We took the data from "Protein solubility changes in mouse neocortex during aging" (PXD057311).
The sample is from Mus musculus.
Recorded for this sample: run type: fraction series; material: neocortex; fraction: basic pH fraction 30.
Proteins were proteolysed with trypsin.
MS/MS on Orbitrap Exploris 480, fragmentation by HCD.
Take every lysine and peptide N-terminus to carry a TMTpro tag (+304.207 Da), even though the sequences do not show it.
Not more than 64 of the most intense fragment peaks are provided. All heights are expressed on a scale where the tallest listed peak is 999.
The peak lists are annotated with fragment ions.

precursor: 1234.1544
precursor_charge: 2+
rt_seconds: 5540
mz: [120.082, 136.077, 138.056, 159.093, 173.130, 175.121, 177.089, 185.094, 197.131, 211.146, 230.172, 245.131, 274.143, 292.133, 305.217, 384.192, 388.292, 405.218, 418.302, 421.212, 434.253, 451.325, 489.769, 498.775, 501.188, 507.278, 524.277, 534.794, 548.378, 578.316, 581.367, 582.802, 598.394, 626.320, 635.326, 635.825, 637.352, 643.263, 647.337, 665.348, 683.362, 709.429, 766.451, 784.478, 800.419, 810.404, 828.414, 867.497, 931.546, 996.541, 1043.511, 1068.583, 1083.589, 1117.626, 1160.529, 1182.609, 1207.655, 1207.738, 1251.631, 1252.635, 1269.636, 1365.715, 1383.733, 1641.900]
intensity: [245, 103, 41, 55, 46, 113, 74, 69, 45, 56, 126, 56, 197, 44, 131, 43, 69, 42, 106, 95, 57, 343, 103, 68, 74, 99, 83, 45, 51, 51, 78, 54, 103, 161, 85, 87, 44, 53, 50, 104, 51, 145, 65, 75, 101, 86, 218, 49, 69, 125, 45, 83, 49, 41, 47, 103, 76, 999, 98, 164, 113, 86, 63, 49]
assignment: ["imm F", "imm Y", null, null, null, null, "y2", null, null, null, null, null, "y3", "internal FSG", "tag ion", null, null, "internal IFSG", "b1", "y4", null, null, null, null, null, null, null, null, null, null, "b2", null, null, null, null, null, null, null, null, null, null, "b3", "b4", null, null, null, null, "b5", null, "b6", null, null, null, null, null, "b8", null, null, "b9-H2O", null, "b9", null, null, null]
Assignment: IYQGTEADSIFSGFLIFPSA
Probability: 0.99
Runners-up: -
Chemical formula: C110[13C]7H172N22[15N]2O34
Calculated monoisotopic mass: 2466.2643 Da
Matched intensity: 28%
Bonds covered: 11 of 19
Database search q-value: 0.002
Taxon: Mus musculus